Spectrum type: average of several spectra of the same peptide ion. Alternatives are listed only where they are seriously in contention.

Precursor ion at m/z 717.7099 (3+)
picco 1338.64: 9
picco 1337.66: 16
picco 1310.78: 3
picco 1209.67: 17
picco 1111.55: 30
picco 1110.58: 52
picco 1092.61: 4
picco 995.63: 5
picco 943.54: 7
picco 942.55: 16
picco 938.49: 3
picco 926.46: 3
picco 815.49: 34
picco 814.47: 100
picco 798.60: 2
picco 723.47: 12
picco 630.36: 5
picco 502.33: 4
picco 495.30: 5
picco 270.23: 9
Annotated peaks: {"270.23": "b2+", "495.30": "b4+", "502.33": "y4+", "630.36": "y5+", "723.47": "b6+", "814.47": "y7+", "815.49": "y7+ isotope", "938.49": "b9+", "942.55": "y8+", "943.54": "y8+ isotope", "995.63": "b10+", "1092.61": "b11-H2O+", "1110.58": "b11+", "1111.55": "b11+ isotope", "1209.67": "b12+", "1337.66": "b13+", "1338.64": "b13+ isotope"}
First choice: RLPQVEGTGGDVQPSQDLVR (prob. 99%)
PTMs: none | Chemical formula: C90H151N29O32 | Calculated mass: 2150.1080 Da | Source protein: Chaperone protein ClpB (clpB, P63284) | Species: Escherichia coli

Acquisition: Taxon: Escherichia coli. Fragmentation was done with HCD. MS2 resolution: low (0.5 m/z tolerance).